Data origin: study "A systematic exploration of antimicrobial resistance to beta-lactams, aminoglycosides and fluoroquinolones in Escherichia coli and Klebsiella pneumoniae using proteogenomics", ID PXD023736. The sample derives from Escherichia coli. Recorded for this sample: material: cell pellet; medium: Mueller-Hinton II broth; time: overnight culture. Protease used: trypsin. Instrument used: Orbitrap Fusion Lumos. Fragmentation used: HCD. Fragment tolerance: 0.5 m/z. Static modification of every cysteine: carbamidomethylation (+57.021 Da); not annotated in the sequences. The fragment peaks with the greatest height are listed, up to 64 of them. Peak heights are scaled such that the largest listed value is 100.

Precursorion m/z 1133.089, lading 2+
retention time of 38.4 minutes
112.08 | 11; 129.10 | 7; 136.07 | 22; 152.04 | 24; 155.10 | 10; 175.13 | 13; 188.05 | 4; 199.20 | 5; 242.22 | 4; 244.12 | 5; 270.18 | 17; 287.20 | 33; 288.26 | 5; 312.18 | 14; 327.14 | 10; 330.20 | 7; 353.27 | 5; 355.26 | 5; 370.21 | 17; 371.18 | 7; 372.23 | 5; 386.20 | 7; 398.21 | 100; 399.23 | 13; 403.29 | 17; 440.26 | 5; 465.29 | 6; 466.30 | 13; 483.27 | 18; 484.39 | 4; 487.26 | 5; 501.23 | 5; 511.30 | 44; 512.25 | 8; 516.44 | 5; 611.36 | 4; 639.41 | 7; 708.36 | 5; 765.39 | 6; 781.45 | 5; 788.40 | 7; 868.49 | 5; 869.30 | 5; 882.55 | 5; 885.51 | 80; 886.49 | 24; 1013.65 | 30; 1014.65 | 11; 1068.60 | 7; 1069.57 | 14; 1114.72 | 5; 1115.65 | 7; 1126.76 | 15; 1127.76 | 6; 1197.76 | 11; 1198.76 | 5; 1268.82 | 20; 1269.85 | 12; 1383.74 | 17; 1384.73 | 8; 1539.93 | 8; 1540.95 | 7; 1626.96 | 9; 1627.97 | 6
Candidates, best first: {"[Delta:H(2)C(2)]-AGDQIQSGVDAAIKPGNTLPMR": "90%"}
Theoretical neutral mass: 2264.1583 Da | Intensity explained: 71% | Bond coverage: 16 of 21 | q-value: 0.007 | Source protein: Large ribosomal subunit protein uL2 (rplB, P60424) | Position in protein: 112-133 | Residues the ladder does not order: A1-G2, G8-V9, G16-T18, P20-M21
Ions assigned: 155.10 -> b(2), 175.13 -> y(1), 242.22 -> a(3), 270.18 -> b(3), 370.21 -> a(4), 386.20 -> y(3)-NH3, 398.21 -> b(4), 399.23 -> b(4) M+1, 403.29 -> y(3), 483.27 -> a(5), 511.30 -> b(5), 512.25 -> b(5) M+1, 516.44 -> y(4), 611.36 -> a(6), 639.41 -> b(6), 708.36 -> b(7)-H2O, 765.39 -> b(8)-H2O, 788.40 -> y(7), 868.49 -> y(8)-NH3, 882.55 -> b(9), 885.51 -> y(8), 886.49 -> y(8) M+1, 1013.65 -> y(9), 1014.65 -> y(9) M+1, 1068.60 -> b(11), 1126.76 -> y(10), 1127.76 -> y(10) M+1, 1197.76 -> y(11), 1198.76 -> y(11) M+1, 1268.82 -> y(12), 1269.85 -> y(12) M+1, 1383.74 -> y(13), 1384.73 -> y(13) M+1, 1539.93 -> y(15), 1540.95 -> y(15) M+1, 1626.96 -> y(16), 1627.97 -> y(16) M+1